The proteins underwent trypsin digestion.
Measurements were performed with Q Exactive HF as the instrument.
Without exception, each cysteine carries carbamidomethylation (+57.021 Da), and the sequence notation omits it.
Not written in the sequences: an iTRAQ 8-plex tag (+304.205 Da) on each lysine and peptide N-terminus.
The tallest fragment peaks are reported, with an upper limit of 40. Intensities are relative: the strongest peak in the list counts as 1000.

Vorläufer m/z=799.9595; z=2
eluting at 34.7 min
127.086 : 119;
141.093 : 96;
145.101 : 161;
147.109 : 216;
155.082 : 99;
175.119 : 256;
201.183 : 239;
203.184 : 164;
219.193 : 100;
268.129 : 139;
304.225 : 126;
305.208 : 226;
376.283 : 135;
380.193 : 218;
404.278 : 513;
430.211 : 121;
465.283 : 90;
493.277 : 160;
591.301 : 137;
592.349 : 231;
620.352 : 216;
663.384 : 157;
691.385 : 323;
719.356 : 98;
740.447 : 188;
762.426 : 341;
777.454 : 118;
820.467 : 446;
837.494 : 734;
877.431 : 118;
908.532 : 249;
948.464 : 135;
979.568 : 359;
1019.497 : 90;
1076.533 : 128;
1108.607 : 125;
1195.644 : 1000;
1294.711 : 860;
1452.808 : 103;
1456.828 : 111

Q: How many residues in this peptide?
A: Its length is 13 residues.

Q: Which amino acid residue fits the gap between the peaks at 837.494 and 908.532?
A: Between the peaks lies a gap of 71.038, matching alanine (A), for which the residue mass is 71.037.

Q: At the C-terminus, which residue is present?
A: Residue: arginine (R).

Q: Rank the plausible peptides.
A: VSEAAPPGQLVAR
Estimated confidence: secure

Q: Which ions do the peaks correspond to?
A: 127.086 (PG-CO internal); 155.082 (PG internal); 175.119 (y1+); 376.283 (a1+); 380.193 (PPGQ internal); 404.278 (b1+); 493.277 (PPGQL internal); 592.349 (a3+); 620.352 (b3+); 691.385 (b4+); 740.447 (y7+); 762.426 (b5+); 820.467 (y8-NH3+); 837.494 (y8+); 908.532 (y9+); 979.568 (y10+); 1108.607 (y11+); 1195.644 (y12+)

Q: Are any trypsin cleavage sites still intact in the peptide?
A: It has none.

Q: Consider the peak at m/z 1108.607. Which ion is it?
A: The ion observed at m/z 1108.607 is y11+. It represents the last 11 residues (EAAPPGQLVAR), charge 1+.